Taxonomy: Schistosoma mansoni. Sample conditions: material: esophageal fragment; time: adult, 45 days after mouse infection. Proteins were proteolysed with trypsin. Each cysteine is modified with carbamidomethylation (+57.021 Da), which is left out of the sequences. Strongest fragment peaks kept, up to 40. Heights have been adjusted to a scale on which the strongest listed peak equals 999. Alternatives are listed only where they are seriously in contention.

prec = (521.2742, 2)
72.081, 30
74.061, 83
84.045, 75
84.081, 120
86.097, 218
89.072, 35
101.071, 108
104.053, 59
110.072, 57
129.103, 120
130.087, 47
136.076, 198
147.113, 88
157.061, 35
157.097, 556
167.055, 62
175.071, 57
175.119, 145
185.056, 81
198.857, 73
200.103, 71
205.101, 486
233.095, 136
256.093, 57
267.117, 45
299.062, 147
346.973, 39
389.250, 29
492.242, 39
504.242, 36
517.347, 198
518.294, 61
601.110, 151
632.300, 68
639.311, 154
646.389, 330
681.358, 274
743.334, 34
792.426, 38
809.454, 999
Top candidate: TMYETLRK (prob. 99%)
Mods: none | Elemental formula: C45H76N12O14S | Calculated monoisotopic mass: 1040.5325 Da | Mass error: +1.3 ppm | Intensity explained: 57% | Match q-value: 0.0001 | From protein: Tropomyosin-1 (A0A5K4FBW8) | Residues: 229-236 | Protein's organism: Schistosoma mansoni | Observed mass: 1040.534 Da | Residues the ladder does not order: T1-M2, T5-R7
Fragment assignments: 147.113 (y1); 517.347 (y4); 646.389 (y5); 809.454 (y6); 233.095 (b2); 129.103 (y1-H2O); 130.087 (y1-NH3); 792.426 (y6-NH3); 74.061 (a1); 205.101 (a2); 84.045 (imm. E-H2O); 84.081 (imm. K-NH3); 86.097 (imm. L/I); 104.053 (imm. M); 136.076 (imm. Y)